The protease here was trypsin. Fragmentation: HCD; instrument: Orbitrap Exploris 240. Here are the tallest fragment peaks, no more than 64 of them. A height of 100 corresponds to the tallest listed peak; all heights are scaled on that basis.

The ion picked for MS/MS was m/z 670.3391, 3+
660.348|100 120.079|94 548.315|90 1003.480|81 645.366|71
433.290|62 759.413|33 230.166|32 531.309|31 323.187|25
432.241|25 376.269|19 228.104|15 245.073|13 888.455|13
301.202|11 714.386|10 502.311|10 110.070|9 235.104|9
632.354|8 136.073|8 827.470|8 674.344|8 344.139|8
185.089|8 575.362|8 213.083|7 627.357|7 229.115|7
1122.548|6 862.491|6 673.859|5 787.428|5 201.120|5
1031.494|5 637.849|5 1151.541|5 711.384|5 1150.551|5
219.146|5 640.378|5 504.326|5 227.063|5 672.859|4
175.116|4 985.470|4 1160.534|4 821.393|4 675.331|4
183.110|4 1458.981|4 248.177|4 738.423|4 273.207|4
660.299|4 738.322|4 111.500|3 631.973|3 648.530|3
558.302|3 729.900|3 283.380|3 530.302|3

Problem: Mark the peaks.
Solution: 376.269 = y(1), 433.290 = y(2), 548.315 = y(3), 645.366 = y(4), 323.187 = y(4)^2+, 675.331 = y(10)^2+, 301.202 = b(1), 432.241 = b(2), 531.309 = b(3), 660.348 = b(4), 759.413 = b(5), 888.455 = b(6), 1003.480 = b(7), 1150.551 = b(8), 530.302 = y(3)-H2O, 627.357 = y(4)-H2O, 985.470 = b(7)-H2O, 273.207 = a(1), 632.354 = a(4), 1122.548 = a(8), 185.089 = int DP-CO, 201.120 = int VE-CO, 213.083 = int DP, 227.063 = int ED-H2O, 229.115 = int VE, 245.073 = int ED, 344.139 = int VED, 120.079 = imm(F), 230.166 = whole tag

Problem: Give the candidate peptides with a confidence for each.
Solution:
1) (tmt)-AMVEVEDFVDPN(deam)GK(tmt) (prob. 0.99)

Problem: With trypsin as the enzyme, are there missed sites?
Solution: No, none.

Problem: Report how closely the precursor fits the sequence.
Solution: By calculation the m/z is 670.3482, which means an error of -13.6 ppm.

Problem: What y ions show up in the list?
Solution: y1, y2, y3, y4 and y10.